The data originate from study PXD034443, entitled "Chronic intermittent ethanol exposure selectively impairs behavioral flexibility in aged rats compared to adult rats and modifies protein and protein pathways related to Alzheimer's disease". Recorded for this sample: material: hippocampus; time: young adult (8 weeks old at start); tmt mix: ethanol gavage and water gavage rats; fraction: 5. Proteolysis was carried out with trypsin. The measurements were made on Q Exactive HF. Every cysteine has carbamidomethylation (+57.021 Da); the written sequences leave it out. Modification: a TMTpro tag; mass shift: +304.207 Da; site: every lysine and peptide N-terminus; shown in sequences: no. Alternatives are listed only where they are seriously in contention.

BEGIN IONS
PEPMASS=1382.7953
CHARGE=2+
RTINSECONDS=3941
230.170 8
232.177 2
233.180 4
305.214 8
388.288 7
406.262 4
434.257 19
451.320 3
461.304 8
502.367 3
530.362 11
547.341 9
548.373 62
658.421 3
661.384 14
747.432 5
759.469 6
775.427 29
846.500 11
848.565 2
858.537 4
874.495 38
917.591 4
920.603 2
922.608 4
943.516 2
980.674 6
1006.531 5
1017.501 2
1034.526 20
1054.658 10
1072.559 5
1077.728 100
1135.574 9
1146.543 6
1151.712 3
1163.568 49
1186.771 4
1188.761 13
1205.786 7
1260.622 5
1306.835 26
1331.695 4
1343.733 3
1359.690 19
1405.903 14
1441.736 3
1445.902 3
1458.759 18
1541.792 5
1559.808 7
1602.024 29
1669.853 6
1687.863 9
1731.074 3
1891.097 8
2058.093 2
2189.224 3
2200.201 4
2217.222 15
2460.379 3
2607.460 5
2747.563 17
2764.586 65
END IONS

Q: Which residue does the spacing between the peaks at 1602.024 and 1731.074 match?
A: The spacing of 129.050 matches glutamate (E), whose residue mass is 129.043.

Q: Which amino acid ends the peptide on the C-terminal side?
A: Lysine (K).

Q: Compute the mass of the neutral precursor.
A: 2763.576 Da, where the mass equals 2 times (m/z − 1.00728).

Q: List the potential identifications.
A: ELNNVCEPVVTQPKPK (prob. 99%)

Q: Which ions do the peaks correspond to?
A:
451.320 y1
548.373 y2
980.674 y3
1077.728 y4
1205.786 y5
1306.835 y6
1405.903 y7
1602.024 y9
1731.074 y10
1891.097 y11
434.257 b1
547.341 b2
661.384 b3
775.427 b4
874.495 b5
1034.526 b6
1163.568 b7
1260.622 b8
1359.690 b9
1458.759 b10
1559.808 b11
1687.863 b12
2217.222 b14
530.362 y2-H2O
1188.761 y5-NH3
1017.501 b6-NH3
1146.543 b7-NH3
1441.736 b10-NH3
1541.792 b11-H2O
1669.853 b12-H2O
2200.201 b14-NH3
406.262 a1
747.432 a4
846.500 a5
1006.531 a6
1135.574 a7
1331.695 a9
2189.224 a14
2764.586 parent
658.421 int. QPK
759.469 int. TQPK
305.214 cleaved tag

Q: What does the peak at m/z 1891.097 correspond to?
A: The annotation at m/z 1891.097 is y11, which stands for the last 11 residues (CEPVVTQPKPK), charge 1+.